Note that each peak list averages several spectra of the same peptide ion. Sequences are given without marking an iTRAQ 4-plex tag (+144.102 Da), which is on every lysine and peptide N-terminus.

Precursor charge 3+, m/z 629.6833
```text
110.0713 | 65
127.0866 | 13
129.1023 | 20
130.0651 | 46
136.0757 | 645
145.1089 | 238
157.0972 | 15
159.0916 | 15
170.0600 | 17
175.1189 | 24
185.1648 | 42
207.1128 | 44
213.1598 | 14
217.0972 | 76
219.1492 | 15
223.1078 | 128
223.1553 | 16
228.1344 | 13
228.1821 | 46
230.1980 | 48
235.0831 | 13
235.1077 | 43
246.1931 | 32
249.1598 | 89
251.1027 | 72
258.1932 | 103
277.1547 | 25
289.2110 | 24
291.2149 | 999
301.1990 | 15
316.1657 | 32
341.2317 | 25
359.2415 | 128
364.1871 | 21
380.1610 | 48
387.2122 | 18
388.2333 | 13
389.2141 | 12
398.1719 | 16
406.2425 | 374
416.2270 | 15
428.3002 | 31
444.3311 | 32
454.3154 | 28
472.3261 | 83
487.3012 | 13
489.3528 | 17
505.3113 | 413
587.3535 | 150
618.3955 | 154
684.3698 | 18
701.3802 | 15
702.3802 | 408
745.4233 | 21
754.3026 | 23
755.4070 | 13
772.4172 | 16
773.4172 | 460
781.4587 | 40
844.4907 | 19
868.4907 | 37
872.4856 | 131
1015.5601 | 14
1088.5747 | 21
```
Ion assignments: 136.0757 [immonium Y] | 145.1089 [intact tag] | 185.1648 [IV-CO internal] | 207.1128 [FS-CO internal] | 213.1598 [IV internal] | 217.0972 [FS-H2O internal] | 223.1078 [SY-CO internal] | 230.1980 [a1] | 235.1077 [FS internal] | 249.1598 [YI-CO internal] | 251.1027 [SY internal] | 258.1932 [b1] | 277.1547 [YI internal] | 291.2149 [y1] | 341.2317 [b2-H2O] | 359.2415 [b2] | 364.1871 [SYI internal] | 380.1610 [FSY-H2O internal] | 388.2333 [y2-H2O] | 389.2141 [y2-NH3] | 398.1719 [FSY internal] | 406.2425 [y2] | 444.3311 [a3] | 454.3154 [b3-H2O] | 472.3261 [b3] | 487.3012 [y3-H2O] | 505.3113 [y3] | 587.3535 [b4] | 618.3955 [y4] | 684.3698 [b5-H2O] | 702.3802 [b5] | 745.4233 [a6] | 755.4070 [b6-H2O] | 773.4172 [b6] | 781.4587 [y5] | 844.4907 [a7] | 868.4907 [y6] | 872.4856 [b7] | 1015.5601 [y7] | 1088.5747 [b9-H2O]
Top candidate: ITIDDAVFSYIVDK
Conf.: confident, 99%
Elemental formula: C82[13C]6H139N17[15N]2O26
Calculated monoisotopic mass: 1886.0281 Da
Intensity explained: 90%
Bonds covered: 13 of 13
Residues whose order the peaks leave open: none

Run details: organism=Plasmodium falciparum. These are HCD spectra.